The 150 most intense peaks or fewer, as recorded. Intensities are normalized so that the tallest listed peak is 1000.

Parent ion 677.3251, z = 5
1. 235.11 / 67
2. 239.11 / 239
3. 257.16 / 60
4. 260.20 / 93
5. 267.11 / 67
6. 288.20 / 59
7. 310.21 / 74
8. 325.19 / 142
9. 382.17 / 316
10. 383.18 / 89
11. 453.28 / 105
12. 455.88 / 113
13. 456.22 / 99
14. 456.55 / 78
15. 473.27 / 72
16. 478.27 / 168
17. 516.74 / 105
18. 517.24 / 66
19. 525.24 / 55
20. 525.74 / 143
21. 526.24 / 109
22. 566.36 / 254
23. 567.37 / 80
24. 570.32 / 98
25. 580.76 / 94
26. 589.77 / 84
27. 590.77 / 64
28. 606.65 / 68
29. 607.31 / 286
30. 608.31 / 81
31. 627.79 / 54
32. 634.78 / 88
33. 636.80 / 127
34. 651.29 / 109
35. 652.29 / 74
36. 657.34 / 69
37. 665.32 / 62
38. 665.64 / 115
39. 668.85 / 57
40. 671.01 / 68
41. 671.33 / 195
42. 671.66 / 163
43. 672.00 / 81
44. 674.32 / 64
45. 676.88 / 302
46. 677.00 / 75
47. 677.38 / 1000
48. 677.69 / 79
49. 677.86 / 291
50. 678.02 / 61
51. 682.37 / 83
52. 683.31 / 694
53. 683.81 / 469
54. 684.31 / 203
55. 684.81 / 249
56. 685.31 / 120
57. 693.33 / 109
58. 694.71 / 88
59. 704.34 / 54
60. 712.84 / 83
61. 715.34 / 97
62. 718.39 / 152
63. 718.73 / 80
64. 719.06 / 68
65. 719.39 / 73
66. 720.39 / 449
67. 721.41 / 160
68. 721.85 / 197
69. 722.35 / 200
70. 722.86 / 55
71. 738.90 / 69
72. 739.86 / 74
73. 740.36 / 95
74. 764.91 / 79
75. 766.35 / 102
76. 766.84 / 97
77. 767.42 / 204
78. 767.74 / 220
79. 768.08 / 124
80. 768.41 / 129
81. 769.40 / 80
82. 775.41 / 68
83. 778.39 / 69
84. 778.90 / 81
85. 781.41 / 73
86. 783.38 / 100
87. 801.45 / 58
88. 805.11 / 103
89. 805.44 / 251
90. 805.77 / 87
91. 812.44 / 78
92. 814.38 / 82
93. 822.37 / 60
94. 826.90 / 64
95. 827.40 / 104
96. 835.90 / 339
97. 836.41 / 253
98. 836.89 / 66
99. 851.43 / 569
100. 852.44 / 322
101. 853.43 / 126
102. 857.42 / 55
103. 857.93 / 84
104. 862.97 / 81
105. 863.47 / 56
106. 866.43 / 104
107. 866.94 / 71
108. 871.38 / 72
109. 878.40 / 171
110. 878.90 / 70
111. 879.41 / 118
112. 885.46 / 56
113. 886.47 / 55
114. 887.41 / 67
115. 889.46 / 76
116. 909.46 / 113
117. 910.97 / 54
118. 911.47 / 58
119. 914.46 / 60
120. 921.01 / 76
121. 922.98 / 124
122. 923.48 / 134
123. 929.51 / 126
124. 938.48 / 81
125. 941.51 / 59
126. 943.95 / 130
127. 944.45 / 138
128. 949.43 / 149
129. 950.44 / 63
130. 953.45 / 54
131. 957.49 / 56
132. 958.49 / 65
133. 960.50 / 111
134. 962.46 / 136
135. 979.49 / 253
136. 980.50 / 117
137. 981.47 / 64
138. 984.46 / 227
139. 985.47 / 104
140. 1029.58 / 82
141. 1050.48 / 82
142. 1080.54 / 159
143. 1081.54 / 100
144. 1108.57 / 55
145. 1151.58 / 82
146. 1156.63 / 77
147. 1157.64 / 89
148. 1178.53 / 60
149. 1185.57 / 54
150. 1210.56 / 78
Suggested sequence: THTDSKPYGPTSIGLDFSLPGMEHVYGIPEH, probability 90%
Mods: none | Elemental formula: C152H224N38O48S | Calculated mass: 3381.5976 Da | Cleavages seen: 13 of 30 | Measured neutral mass: 3381.589 Da | Order not fixed by the main ion series: T1-H2, T3-T11, G21-V25, Y26-I28, P29-H31
Ion assignments: [(239.11, "b2"), (267.11, "y2-18"), (382.17, "y3"), (383.18, "y3 iso1"), (455.88, "y12^3"), (456.22, "y12^3 iso1"), (456.55, "y12^3 iso2"), (627.79, "b12-18^2"), (634.78, "y11^2"), (636.80, "b12^2"), (651.29, "internal-PGMEHV"), (652.29, "internal-PGMEHV iso1"), (674.32, "y12-18^2"), (683.31, "y12^2"), (683.81, "y12^2 iso1"), (684.31, "y12^2 iso2"), (693.33, "b13^2"), (704.34, "y19^3"), (712.84, "b14-18^2"), (715.34, "y6"), (721.85, "b14^2"), (722.35, "b14^2 iso1"), (739.86, "y13^2"), (740.36, "y13^2 iso1"), (769.40, "b15-18^2"), (778.39, "b15^2"), (778.90, "b15^2 iso1"), (783.38, "y14^2"), (826.90, "b16-18^2"), (827.40, "b16-17^2"), (835.90, "b16^2"), (836.41, "b16^2 iso1"), (943.95, "b18-18^2"), (944.45, "b18-18^2 iso1"), (1185.57, "b11")]

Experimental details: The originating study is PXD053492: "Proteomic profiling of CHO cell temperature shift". organism=Cricetulus griseus. Cells were lysed in RIPA buffer with sonication, then digested with trypsin by semi-automated SP3. Peptides were separated by nano C18 reversed-phase LC with a 150 min gradient and analysed by Orbitrap DDA (top 20 HCD) in positive mode. Experimental condition: strain: CHO-K1 (monoclonal antibody producing); material: cells; medium: SFM-II; treatment: 37 °C (no shift). enzyme=trypsin. Spectra were recorded on Orbitrap Eclipse using HCD fragmentation.